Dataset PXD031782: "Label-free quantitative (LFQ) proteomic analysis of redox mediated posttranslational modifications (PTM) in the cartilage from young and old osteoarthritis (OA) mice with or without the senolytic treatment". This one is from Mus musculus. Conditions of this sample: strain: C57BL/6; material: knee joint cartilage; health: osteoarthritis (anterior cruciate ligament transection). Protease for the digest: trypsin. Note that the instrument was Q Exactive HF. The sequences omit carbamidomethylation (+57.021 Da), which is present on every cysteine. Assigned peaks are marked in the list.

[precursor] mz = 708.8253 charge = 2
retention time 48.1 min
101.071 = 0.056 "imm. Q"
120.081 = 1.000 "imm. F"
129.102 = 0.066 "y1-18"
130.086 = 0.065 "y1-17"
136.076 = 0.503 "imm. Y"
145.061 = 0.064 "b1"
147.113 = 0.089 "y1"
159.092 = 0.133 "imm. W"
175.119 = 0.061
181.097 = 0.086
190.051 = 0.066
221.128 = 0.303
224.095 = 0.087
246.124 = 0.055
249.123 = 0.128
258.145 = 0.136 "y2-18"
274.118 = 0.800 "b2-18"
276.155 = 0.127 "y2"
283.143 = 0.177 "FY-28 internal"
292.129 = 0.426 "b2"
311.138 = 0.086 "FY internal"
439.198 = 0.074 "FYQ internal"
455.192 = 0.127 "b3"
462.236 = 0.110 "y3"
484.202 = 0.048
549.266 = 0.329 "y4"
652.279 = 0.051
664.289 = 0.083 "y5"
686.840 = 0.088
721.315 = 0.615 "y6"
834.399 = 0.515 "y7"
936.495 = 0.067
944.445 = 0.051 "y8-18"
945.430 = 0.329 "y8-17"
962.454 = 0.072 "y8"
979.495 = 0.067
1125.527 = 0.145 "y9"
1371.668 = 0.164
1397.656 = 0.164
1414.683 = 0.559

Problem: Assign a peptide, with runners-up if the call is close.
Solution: [Carbamyl]-TFYQIGDSWEK (fairly confident, 90%)